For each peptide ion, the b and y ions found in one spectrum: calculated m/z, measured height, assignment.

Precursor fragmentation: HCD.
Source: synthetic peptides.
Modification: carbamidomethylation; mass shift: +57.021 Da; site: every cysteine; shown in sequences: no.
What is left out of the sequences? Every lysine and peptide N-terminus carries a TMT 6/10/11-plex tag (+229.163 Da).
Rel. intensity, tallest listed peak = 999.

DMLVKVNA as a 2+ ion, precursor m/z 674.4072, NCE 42
1003.617|70 y7
872.577|50 y6
759.493|120 y5
688.390|619 b4
629.883|90 b7(2+)
589.322|999 b3
572.862|130 b6(2+)
523.328|460 b5(2+)
476.238|709 b2
345.197|829 b1
204.098|20 y2

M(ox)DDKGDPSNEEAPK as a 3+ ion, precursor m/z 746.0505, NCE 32
1272.627|20 y10
1136.566|10 b6
1100.578|579 y8
930.473|40 y13(2+)
916.494|30 y6
882.412|60 b12(2+)
872.960|40 y12(2+)
846.893|70 b11(2+)
815.446|120 y11(2+)
802.451|30 y5
782.372|20 b10(2+)
717.850|20 b9(2+)
673.408|50 y4
660.829|20 b8(2+)
607.260|40 b3
568.787|999 b6(2+)
550.793|20 y8(2+)
544.366|90 y3
492.233|20 b2
473.328|240 y2
377.206|10 b1
376.276|20 y1

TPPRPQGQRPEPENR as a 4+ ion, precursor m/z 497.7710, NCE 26
741.353|120 y6
654.326|450 y11(2+)
605.800|30 y10(2+)
605.322|280 b14(3+)
567.307|999 b13(3+)
553.289|150 y14(3+)
546.312|40 b8(2+)
541.771|50 y9(2+)
515.257|320 y4
513.260|20 y8(2+)
491.942|549 b11(3+)
482.282|40 b7(2+)
453.772|30 b6(2+)
436.553|70 y11(3+)
416.577|310 b9(3+)
371.180|50 y6(2+)
341.216|260 b4(2+)
331.218|70 b1
289.162|390 y2
258.132|30 y4(2+)
175.119|70 y1

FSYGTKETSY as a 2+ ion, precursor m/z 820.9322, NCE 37
1264.626|500 y9
1177.594|270 y8
1014.531|619 y7
957.509|300 y6
856.461|350 y5
785.403|390 b5
730.395|170 b9(2+)
686.879|280 b8(2+)
684.355|470 b4
636.355|519 b7(2+)
627.334|440 b3
571.834|170 b6(2+)
464.271|899 b2
377.239|999 b1
269.113|40 y2
182.081|50 y1